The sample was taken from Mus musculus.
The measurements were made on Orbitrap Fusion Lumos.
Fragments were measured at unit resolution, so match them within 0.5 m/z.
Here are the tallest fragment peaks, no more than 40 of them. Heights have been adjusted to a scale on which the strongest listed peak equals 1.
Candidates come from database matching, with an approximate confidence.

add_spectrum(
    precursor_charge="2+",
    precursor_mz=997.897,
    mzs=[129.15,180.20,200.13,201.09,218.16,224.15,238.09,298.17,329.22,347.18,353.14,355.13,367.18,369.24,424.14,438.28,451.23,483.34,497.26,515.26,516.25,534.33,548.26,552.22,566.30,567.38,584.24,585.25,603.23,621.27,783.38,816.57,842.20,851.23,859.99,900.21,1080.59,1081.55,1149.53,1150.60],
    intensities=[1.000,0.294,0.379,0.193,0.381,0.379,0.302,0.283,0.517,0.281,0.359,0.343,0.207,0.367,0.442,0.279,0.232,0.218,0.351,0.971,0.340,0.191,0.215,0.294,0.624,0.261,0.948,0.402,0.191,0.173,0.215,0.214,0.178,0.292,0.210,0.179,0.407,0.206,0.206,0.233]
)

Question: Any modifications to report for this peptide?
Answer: Yes, list phosphorylation on S1, phosphorylation on S7 and phosphorylation on S13.

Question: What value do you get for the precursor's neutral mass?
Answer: 1993.779 Da [(m/z − 1.00728) × 2].

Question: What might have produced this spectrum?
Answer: S[Phospho]PGEAKS[Phospho]PAEAKS[Phospho]PAEAK
Probability correct: 0.99

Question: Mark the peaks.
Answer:
mz,ion
218.16,y2
347.18,y3
515.26,y5
451.23,b4
129.15,y1-H2O
200.13,y2-H2O
584.24,y6-H3PO4
783.38,y8-H3PO4
1080.59,y11-H3PO4
224.15,b3-H3PO4
353.14,b4-H3PO4
424.14,b5-H3PO4
552.22,b6-H3PO4
516.25,y5 M+1
585.25,y6-H3PO4 M+1

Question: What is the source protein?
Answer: Neurofilament heavy polypeptide (Nefh, P19246), residues 745 to 762.

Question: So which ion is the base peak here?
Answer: m/z 129.15 = y1-H2O; the last residue (K), charge 1+ after loss of water.